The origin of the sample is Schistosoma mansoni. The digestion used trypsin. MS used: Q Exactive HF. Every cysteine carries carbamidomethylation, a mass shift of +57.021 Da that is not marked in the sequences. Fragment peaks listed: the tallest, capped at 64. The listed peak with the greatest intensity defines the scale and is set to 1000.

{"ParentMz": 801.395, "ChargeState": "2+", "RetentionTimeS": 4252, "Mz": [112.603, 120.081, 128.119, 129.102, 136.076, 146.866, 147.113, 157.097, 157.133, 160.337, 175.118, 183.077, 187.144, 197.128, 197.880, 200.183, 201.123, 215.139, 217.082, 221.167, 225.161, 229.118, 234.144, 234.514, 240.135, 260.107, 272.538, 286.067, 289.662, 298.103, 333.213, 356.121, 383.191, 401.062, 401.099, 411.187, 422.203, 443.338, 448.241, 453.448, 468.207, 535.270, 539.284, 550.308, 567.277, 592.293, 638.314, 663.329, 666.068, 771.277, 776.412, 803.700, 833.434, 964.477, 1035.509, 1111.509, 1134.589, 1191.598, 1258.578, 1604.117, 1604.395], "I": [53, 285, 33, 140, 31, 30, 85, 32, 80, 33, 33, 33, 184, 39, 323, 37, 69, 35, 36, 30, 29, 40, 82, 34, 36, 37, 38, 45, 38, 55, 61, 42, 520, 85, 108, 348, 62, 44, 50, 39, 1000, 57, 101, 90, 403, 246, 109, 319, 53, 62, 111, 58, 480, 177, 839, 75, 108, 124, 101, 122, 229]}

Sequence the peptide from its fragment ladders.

In neutral form, the 2+ precursor at m/z 801.395 has a mass of 1600.775 Da.

y ladder, read from the C-terminal end, beginning with water plus a proton (19.018):
y1 147.113: +128.095 = K
y2 234.144: +87.031 = S
y3 333.213: +99.069 = V
y4 448.241: +115.028 = D
y5 535.270: +87.029 = S
y6 592.293: +57.023 = G
y7 663.329: +71.036 = A
y8 776.412: +113.083 = L/I
y9 833.434: +57.022 = G
y10 964.477: +131.043 = M
y11 1035.509: +71.032 = A
y12 1134.589: +99.080 = V
y13 1191.598: +57.009 = G
The whole peptide (MH+) lies 410.18 above the last y ion, matching a gap, not read here

The b ladder begins at 1.007 (a proton) and is read from the N-terminus:
b 183.077: +182.070 = a gap, not read here
b 298.103: +115.026 = D
b 411.187: +113.084 = L/I
b 468.207: +57.020 = G
b 567.277: +99.070 = V
b 638.314: +71.037 = A

Putting the steps together: {182.070}DLGVAMGLAGSDVSK. This is not a full sequence. L = Leu or Ile.

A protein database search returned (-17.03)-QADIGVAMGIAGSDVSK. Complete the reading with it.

The gap of 182.070 is (-17.03)-QA, calculated 182.069.
The peptide's calculated mass is 1600.777 Da.

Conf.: 0.99
Fragment annotation: {"y1-H2O": 129.102, "y1": 147.113, "int GV": 157.097, "b2": 183.077, "int DI-CO": 201.123, "int DI": 229.118, "y2": 234.144, "int AMG": 260.107, "b3": 298.103, "y3": 333.213, "a4": 383.191, "b4": 411.187, "y4": 448.241, "b5": 468.207, "y5": 535.270, "a6": 539.284, "b6": 567.277, "y6": 592.293, "b7": 638.314, "y7": 663.329, "y8": 776.412, "y9": 833.434, "y10": 964.477, "y11": 1035.509, "y12": 1134.589, "y13": 1191.598}